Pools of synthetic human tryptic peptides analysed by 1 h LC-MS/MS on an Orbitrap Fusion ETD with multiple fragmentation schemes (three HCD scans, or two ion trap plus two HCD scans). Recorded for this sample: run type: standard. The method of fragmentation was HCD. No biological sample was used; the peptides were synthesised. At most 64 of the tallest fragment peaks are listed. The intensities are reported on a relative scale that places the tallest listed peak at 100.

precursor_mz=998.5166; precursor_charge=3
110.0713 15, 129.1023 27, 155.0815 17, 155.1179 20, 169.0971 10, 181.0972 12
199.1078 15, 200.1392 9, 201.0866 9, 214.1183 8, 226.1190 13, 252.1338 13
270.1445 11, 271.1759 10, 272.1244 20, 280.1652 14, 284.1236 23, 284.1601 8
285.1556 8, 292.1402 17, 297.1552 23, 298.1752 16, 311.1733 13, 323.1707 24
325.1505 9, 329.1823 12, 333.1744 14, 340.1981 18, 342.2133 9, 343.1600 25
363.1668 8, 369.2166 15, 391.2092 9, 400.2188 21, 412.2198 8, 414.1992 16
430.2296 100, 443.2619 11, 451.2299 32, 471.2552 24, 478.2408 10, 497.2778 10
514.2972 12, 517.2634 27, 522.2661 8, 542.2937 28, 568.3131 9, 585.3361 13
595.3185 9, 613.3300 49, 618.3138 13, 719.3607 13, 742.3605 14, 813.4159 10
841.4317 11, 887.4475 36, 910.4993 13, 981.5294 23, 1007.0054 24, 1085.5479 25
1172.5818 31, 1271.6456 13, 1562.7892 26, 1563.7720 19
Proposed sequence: KAEAAAAPTVAPGPAQPGHVSPTPATTSPGEK 99%
Elemental formula: C130H209N37O44
Error: +0.9 ppm
Precursor neutral mass: 2992.528 Da
Ion assignments:
H immonium: 110.07
y1-H2O: 129.10
int. PG: 155.08
int. AP: 169.10
int. PT-H2O: 181.10
int. PT: 199.11
b2: 200.14
int. AE: 201.09
int. AAA: 214.12
int. QP: 226.12
int. PGP: 252.13
int. APT: 270.14
int. AEA: 272.12
int. PTV-H2O: 280.17
int. PGE: 284.12
int. VSP: 284.16
int. AAAA: 285.16
int. PGH: 292.14
int. PAQ: 297.16
int. PTV: 298.18
b3-H2O: 311.17
int. APGP: 323.17
b3: 329.18
y3: 333.17
int. AEAA: 343.16
int. PGHV: 391.21
b4: 400.22
y4-H2O: 412.22
y4: 430.23
a5: 443.26
int. PGPAQ: 451.23
b5: 471.26
int. PGHVS: 478.24
a6: 514.30
y5: 517.26
b6: 542.29
b13++: 568.31
a7: 585.34
b7-H2O: 595.32
b7: 613.33
y6: 618.31
y7: 719.36
y9: 887.45
b10: 910.50
b11: 981.53
y21++: 1007.01
y11: 1085.55
y12: 1172.58
y13: 1271.65
y16: 1562.79